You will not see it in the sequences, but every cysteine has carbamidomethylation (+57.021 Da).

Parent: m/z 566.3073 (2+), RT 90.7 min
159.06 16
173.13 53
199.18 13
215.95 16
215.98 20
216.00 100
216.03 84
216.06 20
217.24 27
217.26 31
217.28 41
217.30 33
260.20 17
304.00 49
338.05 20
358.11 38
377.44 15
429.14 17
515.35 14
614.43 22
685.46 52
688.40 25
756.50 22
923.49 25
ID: EDMAAVLAALK
Confidence: 0.99
Chemical formula: C49H86N12O16S | Precursor error: -0.4 ppm | Intensity explained: 24% | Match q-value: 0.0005 | Source protein: Ribosome-recycling factor, mitochondrial isoform X1 (mrrf, A0AC58GJD1) | Position in protein: 85-95
Interpreted peaks: 260.20 = y2, 515.35 = y5, 614.43 = y6, 685.46 = y7, 756.50 = y8, 358.11 = b3-H2O, 429.14 = b4-H2O

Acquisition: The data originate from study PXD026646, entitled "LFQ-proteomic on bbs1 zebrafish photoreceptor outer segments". Biological source: Danio rerio. Outer segments isolated from dissected retinae, sucrose gradient enrichment, iST kit digestion (trypsin), iRT spike-in; nanoLC C18 (M-Class) on Q Exactive HF-X, DDA top20 HCD, label-free quantification. Conditions of this sample: material: photoreceptor outer segments (retina); genotype: bbs1 knockout; time: adult, 5 months; extract: sucrose gradient enriched outer segments. Digestion was done with trypsin. The method of fragmentation was HCD.